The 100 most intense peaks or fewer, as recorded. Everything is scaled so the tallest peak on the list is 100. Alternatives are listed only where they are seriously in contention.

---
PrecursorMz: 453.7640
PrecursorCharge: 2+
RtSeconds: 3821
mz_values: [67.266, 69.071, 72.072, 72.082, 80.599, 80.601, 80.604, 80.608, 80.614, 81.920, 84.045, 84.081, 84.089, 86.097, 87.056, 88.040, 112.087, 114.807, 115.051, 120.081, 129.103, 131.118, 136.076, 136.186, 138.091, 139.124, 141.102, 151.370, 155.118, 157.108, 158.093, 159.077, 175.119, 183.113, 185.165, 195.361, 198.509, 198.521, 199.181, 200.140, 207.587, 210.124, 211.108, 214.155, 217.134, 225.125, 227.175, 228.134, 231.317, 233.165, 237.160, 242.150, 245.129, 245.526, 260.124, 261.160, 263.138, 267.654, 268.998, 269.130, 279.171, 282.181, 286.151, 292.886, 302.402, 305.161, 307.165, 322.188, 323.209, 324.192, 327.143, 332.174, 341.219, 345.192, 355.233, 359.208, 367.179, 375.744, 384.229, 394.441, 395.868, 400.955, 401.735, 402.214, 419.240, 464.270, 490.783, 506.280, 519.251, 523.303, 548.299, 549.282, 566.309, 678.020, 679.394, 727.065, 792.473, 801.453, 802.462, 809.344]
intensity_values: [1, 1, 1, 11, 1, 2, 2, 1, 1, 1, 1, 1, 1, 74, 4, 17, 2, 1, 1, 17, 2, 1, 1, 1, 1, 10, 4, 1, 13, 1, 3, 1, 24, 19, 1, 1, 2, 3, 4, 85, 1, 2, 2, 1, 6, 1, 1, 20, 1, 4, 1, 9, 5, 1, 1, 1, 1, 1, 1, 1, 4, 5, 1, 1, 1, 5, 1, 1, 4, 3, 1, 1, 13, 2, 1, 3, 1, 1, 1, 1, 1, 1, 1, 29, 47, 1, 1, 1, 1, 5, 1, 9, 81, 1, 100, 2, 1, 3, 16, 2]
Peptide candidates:
* NLLFPFR [99%]
Mods: none; Molecular formula: C45H67N11O9; Mass error: +1.2 ppm; Explained intensity: 76%; Measured neutral mass: 905.513 Da; Order not shown by the fragments: none
Matched peaks:
ion	m/z
y1+	175.119
y2+	322.188
y3+	419.240
y4+	566.309
y5+	679.394
y6+	792.473
b2+	228.134
b3+	341.219
y1-H2O+	157.108
y1-NH3+	158.093
y2-NH3+	305.161
y3-NH3+	402.214
y4-H2O+	548.299
y4-NH3+	549.282
b2-H2O+	210.124
b2-NH3+	211.108
b3-H2O+	323.209
b3-NH3+	324.192
a1+	87.056
a2+	200.140
int. LL-CO	199.181
int. FP-CO	217.134
int. LL	227.175
int. LF-CO	233.165
int. FP	245.129
int. LF	261.160
immonium L/I	86.097
immonium R-NH3	112.087
immonium F	120.081

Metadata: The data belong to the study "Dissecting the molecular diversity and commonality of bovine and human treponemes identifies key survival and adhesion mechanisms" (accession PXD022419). Sample conditions: organism: Treponema phagedenis; material: cell pellet. Digested with trypsin. Data acquired on Q Exactive.